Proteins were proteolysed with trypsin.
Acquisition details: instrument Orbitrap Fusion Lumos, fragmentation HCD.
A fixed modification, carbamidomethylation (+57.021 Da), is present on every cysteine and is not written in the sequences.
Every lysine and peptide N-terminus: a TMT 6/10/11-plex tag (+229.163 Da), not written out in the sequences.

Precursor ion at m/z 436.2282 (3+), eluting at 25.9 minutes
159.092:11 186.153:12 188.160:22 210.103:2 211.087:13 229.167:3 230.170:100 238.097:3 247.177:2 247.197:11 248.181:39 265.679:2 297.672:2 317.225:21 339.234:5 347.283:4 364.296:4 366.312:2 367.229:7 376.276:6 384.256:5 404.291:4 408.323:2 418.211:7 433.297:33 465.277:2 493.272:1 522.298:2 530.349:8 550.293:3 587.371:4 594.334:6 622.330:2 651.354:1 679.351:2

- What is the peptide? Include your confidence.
  - HS[Phospho]WGPGK (very high)

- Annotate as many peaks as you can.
  159.092 imm(W); 230.170 cleaved tag; 265.679 y3^2+; 339.234 a1; 367.229 b1; 376.276 y1; 433.297 y2; 530.349 y3; 587.371 y4; 622.330 b3-H3PO4; 679.351 b4-H3PO4